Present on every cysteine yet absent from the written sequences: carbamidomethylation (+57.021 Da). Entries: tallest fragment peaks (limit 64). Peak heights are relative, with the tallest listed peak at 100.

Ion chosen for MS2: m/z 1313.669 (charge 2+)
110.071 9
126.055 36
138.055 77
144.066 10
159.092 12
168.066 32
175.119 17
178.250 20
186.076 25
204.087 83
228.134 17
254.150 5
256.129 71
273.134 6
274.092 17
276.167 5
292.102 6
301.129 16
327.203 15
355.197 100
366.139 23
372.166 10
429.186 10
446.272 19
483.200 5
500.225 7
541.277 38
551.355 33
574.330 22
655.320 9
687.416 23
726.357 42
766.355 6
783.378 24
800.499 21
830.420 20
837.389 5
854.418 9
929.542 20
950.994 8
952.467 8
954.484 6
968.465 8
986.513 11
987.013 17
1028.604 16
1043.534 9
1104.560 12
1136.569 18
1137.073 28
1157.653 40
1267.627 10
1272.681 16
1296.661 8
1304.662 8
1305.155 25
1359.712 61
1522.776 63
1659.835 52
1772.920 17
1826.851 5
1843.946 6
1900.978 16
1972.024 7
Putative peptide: (+27.99)-NLVWNAGALHYSDEVEIIQGLTR
Posterior probability: 85%
Runners-up: none
Modifications: formylation on the N-terminus; Molecular formula: C117H180N32O37; Share of listed intensity explained: 71%; Backbone bonds with an ion: 20 of 22; Protein match: Collagen alpha-1(VI) chain (COL6A1, P12109); Residues the ladder does not order: N1-L2, G20-L21
Fragment matches: 355.20 = b3 | 256.13 = b2 | 1522.78 = y13 | 1359.71 = y12 | 1659.84 = y14 | 726.36 = b6 | 1157.65 = y10 | 541.28 = b4 | 1137.07 = y20 2+ 13C | 1305.16 = precursor-NH3 2+ | 783.38 = b7 | 687.42 = y6 | 574.33 = y5 | 800.50 = y7 | 830.42 = y14 2+ | 929.54 = y8 | 446.27 = y4 | 1136.57 = y20 2+ | 175.12 = y1 | 228.13 = a2 | 1772.92 = y15 | 987.01 = y18 2+ 13C | 1900.98 = y17 | 301.13 = internal WN | 1272.68 = y11 | 1028.60 = y9 | 327.20 = a3 | 1104.56 = b10 | 159.09 = immonium W | 986.51 = y18 2+ | 1267.63 = b11 | 429.19 = internal WNAG | 372.17 = internal WNA | 854.42 = b8 | 1043.53 = y19 2+ | 110.07 = immonium H | 655.32 = b5 | 950.99 = y17 2+ | 1304.66 = precursor-H2O 2+ | 1972.02 = y18 | 766.36 = b7-NH3 | 1843.95 = y16 | 273.13 = internal WN-CO | 1826.85 = b16 | 837.39 = b8-NH3 | 276.17 = y2

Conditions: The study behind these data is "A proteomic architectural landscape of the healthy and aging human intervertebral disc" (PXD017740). Species: Homo sapiens. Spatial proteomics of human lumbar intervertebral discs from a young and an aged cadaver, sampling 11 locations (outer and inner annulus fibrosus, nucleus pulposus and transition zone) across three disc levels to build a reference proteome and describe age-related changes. Recorded for this sample: material: intervertebral disc; extract: 4M guanidine hydrochloride extract, tryptic peptides; fraction: high pH reversed-phase fraction 2. Peptides were produced with trypsin as the protease. MS/MS on Orbitrap Fusion Lumos, fragmentation by HCD.